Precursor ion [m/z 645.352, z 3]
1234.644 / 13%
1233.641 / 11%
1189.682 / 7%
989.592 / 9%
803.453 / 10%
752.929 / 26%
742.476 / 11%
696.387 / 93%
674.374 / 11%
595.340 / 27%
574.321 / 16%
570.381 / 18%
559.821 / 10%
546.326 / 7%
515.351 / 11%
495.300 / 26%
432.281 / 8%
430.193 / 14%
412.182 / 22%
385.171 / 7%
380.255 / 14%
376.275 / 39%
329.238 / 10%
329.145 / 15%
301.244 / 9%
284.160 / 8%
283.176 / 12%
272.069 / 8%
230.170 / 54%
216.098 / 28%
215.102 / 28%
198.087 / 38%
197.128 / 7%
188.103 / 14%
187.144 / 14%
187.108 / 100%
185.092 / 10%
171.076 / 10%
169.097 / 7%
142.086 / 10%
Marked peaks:
- y1 +K[+229.1629], 376.275
- y4 2+ +NLR, 380.255
- y6 +TE, 989.592
- y6 2+, 495.300
- y7 2+ +E, 559.821
- y8 +A, 1189.682
- y8 2+, 595.340
- y10 2+ +TT, 696.387
- y11 2+ +L, 752.929
- y12 2+ +T, 803.453
- b2 +DV, 215.102
- b3 +N, 329.145
- b4 +T, 430.193
- y2-NH3, 515.351
- y4-NH3, 742.476
- b4-H2O, 412.182
- a2, 187.108
- internal NT-CO, 188.103
- internal NT-H2O, 198.087
- internal NT, 216.098
- cleaved tag, 230.170
Interpretation: DVNTLTTAETENLRK[+229.1629] (prob. 0.99)
PTMs: a TMT 6/10/11-plex tag on K15
Molecular formula: C78[13C]4H141N22[15N]O30
Calculated mass: 1933.0319 Da

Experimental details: Species sampled: Haliotis discus hannai. Ganglia lysed in urea/SDS buffer, trypsin digested, desalted, TMT 10-plex labelled, high-pH C18 fractionated into 10 fractions; EASY-nLC 1200 with Q Exactive HF-X, positive DDA, top-40 HCD. Experimental condition: run type: fraction series; material: cerebral ganglion; time of day: 00:00 (group D) and 12:00 (group L) mixed in TMT set. The digesting enzyme was trypsin. Fragmentation type: HCD.